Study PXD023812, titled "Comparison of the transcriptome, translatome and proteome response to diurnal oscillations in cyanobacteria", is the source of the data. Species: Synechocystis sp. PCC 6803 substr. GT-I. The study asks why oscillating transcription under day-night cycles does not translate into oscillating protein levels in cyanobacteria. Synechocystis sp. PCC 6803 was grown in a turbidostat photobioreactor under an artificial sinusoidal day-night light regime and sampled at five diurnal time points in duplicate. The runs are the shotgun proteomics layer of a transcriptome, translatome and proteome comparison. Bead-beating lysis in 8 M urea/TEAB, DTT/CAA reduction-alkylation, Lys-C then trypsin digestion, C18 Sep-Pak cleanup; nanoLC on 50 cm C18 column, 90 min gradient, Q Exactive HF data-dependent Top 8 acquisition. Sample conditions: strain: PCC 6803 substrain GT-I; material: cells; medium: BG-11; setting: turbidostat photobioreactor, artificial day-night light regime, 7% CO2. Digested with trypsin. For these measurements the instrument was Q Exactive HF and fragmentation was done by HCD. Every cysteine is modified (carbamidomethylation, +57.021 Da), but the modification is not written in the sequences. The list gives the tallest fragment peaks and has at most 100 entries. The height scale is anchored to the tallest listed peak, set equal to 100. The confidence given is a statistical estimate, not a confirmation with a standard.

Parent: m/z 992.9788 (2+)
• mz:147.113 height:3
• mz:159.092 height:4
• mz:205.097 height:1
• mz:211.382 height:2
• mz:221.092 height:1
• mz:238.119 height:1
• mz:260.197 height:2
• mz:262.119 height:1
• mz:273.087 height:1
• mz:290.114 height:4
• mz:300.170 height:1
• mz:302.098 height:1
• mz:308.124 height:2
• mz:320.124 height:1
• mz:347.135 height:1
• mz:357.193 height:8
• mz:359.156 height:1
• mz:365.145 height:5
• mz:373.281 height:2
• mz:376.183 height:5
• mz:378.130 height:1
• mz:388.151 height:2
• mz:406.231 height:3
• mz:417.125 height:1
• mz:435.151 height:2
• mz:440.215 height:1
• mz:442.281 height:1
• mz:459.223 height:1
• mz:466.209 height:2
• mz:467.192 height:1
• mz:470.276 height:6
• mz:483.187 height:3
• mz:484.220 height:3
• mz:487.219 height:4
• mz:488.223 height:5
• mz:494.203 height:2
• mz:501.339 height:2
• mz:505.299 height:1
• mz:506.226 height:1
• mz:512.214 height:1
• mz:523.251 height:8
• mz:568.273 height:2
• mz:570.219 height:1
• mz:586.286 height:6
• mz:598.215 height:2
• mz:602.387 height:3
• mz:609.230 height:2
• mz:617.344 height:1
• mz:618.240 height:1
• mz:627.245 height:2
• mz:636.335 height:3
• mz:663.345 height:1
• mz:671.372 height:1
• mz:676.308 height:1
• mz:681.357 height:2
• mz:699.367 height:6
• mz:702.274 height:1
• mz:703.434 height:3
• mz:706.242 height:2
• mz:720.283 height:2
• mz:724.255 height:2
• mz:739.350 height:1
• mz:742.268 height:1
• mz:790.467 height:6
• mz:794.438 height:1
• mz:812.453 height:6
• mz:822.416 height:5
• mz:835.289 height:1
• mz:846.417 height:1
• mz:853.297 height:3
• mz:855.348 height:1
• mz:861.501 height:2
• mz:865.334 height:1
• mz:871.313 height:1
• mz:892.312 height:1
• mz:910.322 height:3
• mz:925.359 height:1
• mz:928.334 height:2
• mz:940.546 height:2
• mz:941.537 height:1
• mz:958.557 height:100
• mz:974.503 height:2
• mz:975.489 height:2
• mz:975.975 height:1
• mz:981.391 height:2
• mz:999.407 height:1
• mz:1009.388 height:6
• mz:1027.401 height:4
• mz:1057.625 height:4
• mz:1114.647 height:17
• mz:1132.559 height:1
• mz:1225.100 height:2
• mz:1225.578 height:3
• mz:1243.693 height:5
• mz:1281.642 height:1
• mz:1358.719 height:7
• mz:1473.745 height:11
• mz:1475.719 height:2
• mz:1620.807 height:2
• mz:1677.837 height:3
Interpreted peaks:
958.557 y9
1114.647 y11
1473.745 y14
1358.719 y13
586.286 internal PASTTQ
1009.388 b10-H2O
790.467 y7
1243.693 y12
365.145 b4
1057.625 y10
1027.401 b10
290.114 b3-H2O
483.187 internal YGFD
147.113 y1
602.387 y5
484.220 a5
703.434 y6
910.322 b9-H2O
1677.837 y16
853.297 b8-H2O
940.546 y9-H2O
1620.807 y15
260.197 y2
724.255 b7-H2O
501.339 y4
861.501 y8
435.151 internal GFDD
494.203 b5-H2O
627.245 b6
373.281 y3
928.334 b9
308.124 b3
609.230 b6-H2O
941.537 y9-NH3
999.407 a10
347.135 b4-H2O
417.125 internal DDEG
320.124 internal GFD
302.098 internal DEG
221.092 internal YG
205.097 internal GF
378.130 internal FDD
512.214 b5
742.268 b7
871.313 b8
Plausible peptides:
1. GSYGFDDEGVPASTTQLIK	99%
Modifications: none | Theoretical neutral mass: 1983.9426 Da | Intensity explained: 66% | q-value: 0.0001 | From protein: Metalloprotease slr0863 (slr0863, P73754) | Protein positions: 290-308 | Taxon: Synechocystis sp.